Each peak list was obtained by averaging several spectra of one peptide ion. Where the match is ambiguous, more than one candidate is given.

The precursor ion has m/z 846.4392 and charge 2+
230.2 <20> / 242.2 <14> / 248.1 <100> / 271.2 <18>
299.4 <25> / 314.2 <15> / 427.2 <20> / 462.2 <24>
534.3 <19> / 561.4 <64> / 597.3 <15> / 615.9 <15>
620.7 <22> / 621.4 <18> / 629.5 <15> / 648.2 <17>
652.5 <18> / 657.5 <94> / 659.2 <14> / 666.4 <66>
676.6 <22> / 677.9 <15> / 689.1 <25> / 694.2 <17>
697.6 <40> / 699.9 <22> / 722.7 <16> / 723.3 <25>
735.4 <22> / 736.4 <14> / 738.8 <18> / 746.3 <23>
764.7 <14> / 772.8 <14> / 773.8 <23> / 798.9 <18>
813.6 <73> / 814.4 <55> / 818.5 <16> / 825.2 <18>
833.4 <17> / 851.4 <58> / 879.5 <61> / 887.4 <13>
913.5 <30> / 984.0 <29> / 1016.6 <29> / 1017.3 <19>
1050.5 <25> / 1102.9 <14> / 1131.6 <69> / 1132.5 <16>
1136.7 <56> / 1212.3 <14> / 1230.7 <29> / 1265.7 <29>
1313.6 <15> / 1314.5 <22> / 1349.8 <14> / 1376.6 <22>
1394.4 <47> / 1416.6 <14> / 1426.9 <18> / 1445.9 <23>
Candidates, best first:
#1 GAGIQESHVHDVTITK | 99%
Chemical formula: C72H118N22O25
Intensity explained: 44%
Protein: Inosine-5'-monophosphate dehydrogenase (guaB, P0ADG7)
Position in protein: 464-479
Protein's organism: Escherichia coli
Stretches of unproven order: G1-I4, S7-V9, T15-K16
Peak identities: 248.1: y2, 813.6: y7, 1131.6: b11, 666.4: b13^2, 561.4: y5, 879.5: b9, 1136.7: y10, 697.6: y12^2, 1016.6: b10, 1265.7: y11, 1230.7: b12, 299.4: b4, 462.2: y4, 676.6: y6, 427.2: b5, 230.2: y2-H2O, 271.2: a4, 1132.5: b11+i, 615.9: b12^2, 1313.6: b13-H2O

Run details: The sample was prepared from Escherichia coli. Tandem mass spectra were obtained by HCD. The fragment scans are low resolution (about ±0.5 m/z).